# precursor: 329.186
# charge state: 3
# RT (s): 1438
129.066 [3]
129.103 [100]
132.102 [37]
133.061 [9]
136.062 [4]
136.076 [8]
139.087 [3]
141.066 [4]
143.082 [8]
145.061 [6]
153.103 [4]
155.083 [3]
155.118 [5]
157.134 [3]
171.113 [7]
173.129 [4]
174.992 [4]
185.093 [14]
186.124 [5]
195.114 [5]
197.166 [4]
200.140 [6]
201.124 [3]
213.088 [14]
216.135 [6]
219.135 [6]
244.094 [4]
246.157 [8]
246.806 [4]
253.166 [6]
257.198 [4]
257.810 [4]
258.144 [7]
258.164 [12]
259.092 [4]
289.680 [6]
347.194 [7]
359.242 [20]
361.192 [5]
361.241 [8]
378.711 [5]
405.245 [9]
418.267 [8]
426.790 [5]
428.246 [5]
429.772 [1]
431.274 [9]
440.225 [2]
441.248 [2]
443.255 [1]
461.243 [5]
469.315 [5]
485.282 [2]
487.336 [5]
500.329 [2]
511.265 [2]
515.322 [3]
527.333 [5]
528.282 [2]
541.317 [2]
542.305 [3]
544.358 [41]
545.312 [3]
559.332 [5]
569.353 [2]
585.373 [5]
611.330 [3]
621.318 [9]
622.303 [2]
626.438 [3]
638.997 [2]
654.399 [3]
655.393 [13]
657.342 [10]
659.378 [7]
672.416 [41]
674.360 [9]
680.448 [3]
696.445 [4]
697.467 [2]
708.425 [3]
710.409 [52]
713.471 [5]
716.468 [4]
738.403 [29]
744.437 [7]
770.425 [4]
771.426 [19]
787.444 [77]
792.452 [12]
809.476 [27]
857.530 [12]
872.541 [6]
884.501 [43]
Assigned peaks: 132.102: y1, 359.242: y3, 487.336: y4, 544.358: y5, 672.416: y6, 787.444: y7, 884.501: y8, 527.333: y5-17, 655.393: y6-17, 770.425: y7-17, 171.113: a2
ID: TPDQGKARL (prob. 0.99)
Mods: none
Calculated monoisotopic mass: 984.5352 Da

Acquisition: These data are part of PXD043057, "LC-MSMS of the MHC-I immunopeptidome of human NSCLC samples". Species: Homo sapiens. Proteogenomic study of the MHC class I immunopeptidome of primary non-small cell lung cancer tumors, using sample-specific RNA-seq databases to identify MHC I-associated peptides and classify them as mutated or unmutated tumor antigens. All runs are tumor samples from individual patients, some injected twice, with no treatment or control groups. Conditions of this sample: material: lung tumor tissue; clinical group: non-small cell lung carcinoma; extract: MHC class I immunoprecipitation (W6/32), eluted peptides. A protease was not used on the sample before the peptides were measured. Tandem mass spectra were obtained on orbitrap.